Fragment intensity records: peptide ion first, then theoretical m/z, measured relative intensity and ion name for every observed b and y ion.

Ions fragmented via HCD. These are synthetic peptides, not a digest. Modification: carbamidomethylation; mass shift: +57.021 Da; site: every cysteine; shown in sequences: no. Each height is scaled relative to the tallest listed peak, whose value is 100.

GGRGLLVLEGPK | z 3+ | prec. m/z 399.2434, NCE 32
(115.050 | 0.3) "b2", (147.113 | 8.9) "y1", (221.132 | 1.7) "b5^2", (244.166 | 35.5) "y2", (271.151 | 6.3) "b3", (272.160 | 3.5) "y5^2", (277.674 | 2.2) "b6^2", (301.187 | 97.6) "y3",
(321.695 | 2.1) "y6^2", (327.208 | 0.5) "b7^2", (328.173 | 8.2) "b4", (430.230 | 50.5) "y4", (441.257 | 46.6) "b5", (525.309 | 2.8) "b11^2", (543.314 | 99.5) "y5", (554.341 | 100.0) "b6",
(569.851 | 0.2) "y11^2", (642.382 | 39.6) "y6", (653.409 | 27.2) "b7", (755.466 | 2.6) "y7", (766.493 | 1.8) "b8"

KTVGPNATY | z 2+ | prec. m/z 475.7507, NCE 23
(182.081 | 87.1) "y1", (230.150 | 5.4) "b2", (283.129 | 37.2) "y2", (299.171 | 1.3) "b6^2", (329.218 | 16.4) "b3", (334.690 | 11.1) "b7^2", (354.166 | 2.0) "y3", (385.214 | 28.0) "b8^2",
(386.240 | 4.7) "b4", (468.209 | 0.4) "y4", (483.293 | 0.9) "b5", (565.262 | 5.3) "y5", (597.336 | 12.2) "b6", (622.283 | 18.4) "y6", (668.373 | 58.7) "b7", (721.352 | 7.3) "y7",
(769.420 | 100.0) "b8", (822.399 | 0.8) "y8"

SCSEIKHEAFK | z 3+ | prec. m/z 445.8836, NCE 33
(147.113 | 53.2) "y1", (248.070 | 38.9) "b2", (294.181 | 27.9) "y2", (316.164 | 25.4) "y5^2", (365.218 | 17.7) "y3", (436.753 | 31.3) "y7^2", (486.216 | 13.2) "b8^2", (494.261 | 14.2) "y4",
(501.274 | 19.9) "y8^2", (544.790 | 100.0) "y9^2", (624.806 | 28.9) "y10^2", (631.320 | 55.0) "y5", (759.415 | 32.0) "y6", (872.499 | 23.7) "y7"

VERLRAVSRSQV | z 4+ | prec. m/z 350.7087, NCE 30
(118.086 | 28.7) "y1", (229.118 | 13.6) "b2", (327.706 | 20.6) "b5^2", (356.553 | 100.0) "b9^3", (363.224 | 12.9) "b6^2", (385.563 | 63.2) "b10^3", (391.239 | 75.0) "y10^3", (412.759 | 10.1) "b7^2",
(428.249 | 90.7) "b11^3", (434.253 | 88.6) "y11^3", (577.841 | 10.1) "b10^2"

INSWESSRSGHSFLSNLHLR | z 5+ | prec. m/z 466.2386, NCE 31
(175.119 | 43.8) "y1", (213.135 | 12.3) "y3^2", (228.134 | 14.6) "b2", (269.677 | 9.2) "y4^2", (288.203 | 45.0) "y2", (315.166 | 3.3) "b3", (370.214 | 14.0) "y6^2", (425.262 | 62.9) "y3",
(426.756 | 17.9) "y7^2", (524.246 | 3.0) "b9^2", (537.622 | 3.1) "y14^3", (538.346 | 16.0) "y4", (543.806 | 7.6) "y9^2", (566.633 | 41.6) "y15^3", (609.647 | 45.1) "y16^3", (652.389 | 37.7) "y5",
(671.673 | 7.9) "y17^3", (739.421 | 100.0) "y6", (849.445 | 13.7) "y15^2", (852.505 | 52.4) "y7", (913.966 | 14.5) "y16^2", (999.573 | 16.4) "y8", (1086.605 | 14.3) "y9"

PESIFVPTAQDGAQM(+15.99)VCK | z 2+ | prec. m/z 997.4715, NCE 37
(147.113 | 2.2) "y1", (227.103 | 68.7) "b2", (307.143 | 22.0) "y2", (314.135 | 100.0) "b3", (406.212 | 7.5) "y3", (427.219 | 26.6) "b4", (553.247 | 9.2) "y4", (574.287 | 13.8) "b5",
(661.297 | 1.0) "y12^2", (673.356 | 3.3) "b6", (681.306 | 4.9) "y5", (752.343 | 5.1) "y6", (809.364 | 11.1) "y7", (924.391 | 3.2) "y8", (1052.450 | 1.4) "y9", (1123.487 | 2.3) "y10",
(1224.535 | 1.1) "y11", (1321.588 | 13.4) "y12", (1420.656 | 1.2) "y13"

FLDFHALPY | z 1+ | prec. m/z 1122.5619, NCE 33
(261.160 | 2.7) "b2", (279.134 | 4.7) "y2", (376.187 | 10.7) "b3", (392.218 | 1.4) "y3", (523.255 | 3.1) "b4", (600.314 | 1.7) "y5", (660.314 | 35.9) "b5", (731.351 | 100.0) "b6",
(844.435 | 35.6) "b7"

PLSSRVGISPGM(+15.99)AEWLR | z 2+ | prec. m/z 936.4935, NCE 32
(175.119 | 100.0) "y1", (211.144 | 20.0) "b2", (288.203 | 8.9) "y2", (298.176 | 9.9) "b3", (474.282 | 47.3) "y3", (541.309 | 33.9) "b5", (603.325 | 6.8) "y4", (674.362 | 11.6) "y5",
(699.856 | 8.9) "b14^2", (744.393 | 5.8) "y13^2", (810.483 | 12.3) "b8", (887.967 | 10.9) "y16^2", (897.515 | 33.2) "b9", (975.472 | 8.6) "y8", (1062.504 | 10.8) "y9", (1198.625 | 6.4) "b12",
(1232.609 | 6.8) "y11", (1269.662 | 6.9) "b13", (1331.678 | 7.1) "y12", (1398.705 | 18.6) "b14"

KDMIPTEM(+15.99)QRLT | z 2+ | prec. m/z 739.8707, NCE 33
(120.066 | 9.7) "y1", (244.129 | 39.9) "b2", (375.170 | 22.4) "b3", (488.254 | 32.6) "b4", (496.247 | 7.2) "y8^2", (517.309 | 3.2) "y4", (623.800 | 4.6) "b10^2", (664.345 | 6.7) "y5",
(680.342 | 5.8) "b11^2", (894.435 | 6.7) "y7", (991.488 | 100.0) "y8", (1104.572 | 5.8) "y9"

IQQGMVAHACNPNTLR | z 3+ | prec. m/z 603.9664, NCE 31
(175.119 | 25.0) "y1", (242.150 | 89.8) "b2", (288.203 | 8.2) "y2", (300.677 | 9.9) "y5^2", (370.208 | 4.9) "b3", (389.251 | 5.7) "y3", (503.294 | 6.1) "y4", (541.762 | 60.9) "y9^2",
(577.280 | 52.2) "y10^2", (600.346 | 52.3) "y5", (626.814 | 29.8) "y11^2", (692.335 | 23.5) "y12^2", (714.389 | 23.2) "y6", (720.845 | 95.2) "y13^2", (784.875 | 68.7) "y14^2", (848.904 | 10.0) "y15^2",
(874.420 | 58.4) "y7", (945.457 | 100.0) "y8", (1082.516 | 65.1) "y9", (1153.553 | 47.7) "y10", (1252.621 | 10.0) "y11", (1440.683 | 4.7) "y13"

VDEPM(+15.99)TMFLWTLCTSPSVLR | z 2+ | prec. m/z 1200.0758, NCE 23
(175.119 | 16.8) "y1", (571.356 | 41.3) "y5", (658.388 | 24.0) "y6", (660.342 | 7.5) "y11^2", (759.436 | 18.4) "y7", (820.322 | 24.7) "b7", (919.467 | 39.8) "y8", (967.390 | 8.5) "b8",
(1028.507 | 100.0) "y17^2", (1032.551 | 30.1) "y9", (1080.474 | 20.7) "b9", (1093.028 | 17.7) "y18^2", (1133.598 | 44.6) "y10", (1266.553 | 26.8) "b10", (1319.678 | 42.1) "y11", (1432.762 | 19.6) "y12",
(1579.830 | 7.7) "y13"